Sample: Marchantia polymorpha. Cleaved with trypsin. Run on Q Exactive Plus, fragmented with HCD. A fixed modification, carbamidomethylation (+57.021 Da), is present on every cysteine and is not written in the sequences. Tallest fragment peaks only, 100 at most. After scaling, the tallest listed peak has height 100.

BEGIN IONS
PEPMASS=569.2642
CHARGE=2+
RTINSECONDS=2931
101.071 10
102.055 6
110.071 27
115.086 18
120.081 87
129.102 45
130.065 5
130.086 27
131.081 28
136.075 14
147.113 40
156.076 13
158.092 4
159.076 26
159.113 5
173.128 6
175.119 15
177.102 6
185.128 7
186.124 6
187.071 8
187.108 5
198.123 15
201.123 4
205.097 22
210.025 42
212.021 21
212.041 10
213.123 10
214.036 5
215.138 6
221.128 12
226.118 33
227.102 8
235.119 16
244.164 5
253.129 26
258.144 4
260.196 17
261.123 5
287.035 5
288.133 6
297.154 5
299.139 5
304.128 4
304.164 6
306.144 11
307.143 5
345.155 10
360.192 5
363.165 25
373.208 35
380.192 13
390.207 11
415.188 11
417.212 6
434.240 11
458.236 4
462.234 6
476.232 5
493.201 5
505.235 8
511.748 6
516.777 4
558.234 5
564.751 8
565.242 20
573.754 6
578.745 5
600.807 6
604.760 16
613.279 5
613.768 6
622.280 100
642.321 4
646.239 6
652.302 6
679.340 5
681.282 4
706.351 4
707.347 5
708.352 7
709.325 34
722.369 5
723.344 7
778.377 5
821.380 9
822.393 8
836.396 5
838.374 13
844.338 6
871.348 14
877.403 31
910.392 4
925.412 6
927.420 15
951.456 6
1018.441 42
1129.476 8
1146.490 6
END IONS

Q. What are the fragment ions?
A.
ion	m/z
y(1) +K	147.113
y(5)	723.344
y(6) +D	838.374
y(7) +L	951.456
y(7)++	476.232
y(8)++ +A	511.748
b(2) +DA	187.071
b(6)	681.282
b(7) +Y	844.338
y(1)-H2O	129.102
y(1)-NH3	130.086
a(2)	159.076
imm E	102.055
imm H	110.071
imm F	120.081
imm Y	136.075

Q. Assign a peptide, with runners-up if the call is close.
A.
#1 DALDHEYFK | 0.99

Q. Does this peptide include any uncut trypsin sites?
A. No, none.

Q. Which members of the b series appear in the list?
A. b2, b6 and b7.

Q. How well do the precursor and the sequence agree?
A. The m/z calculates to 569.2642, so the error is 0.0 ppm.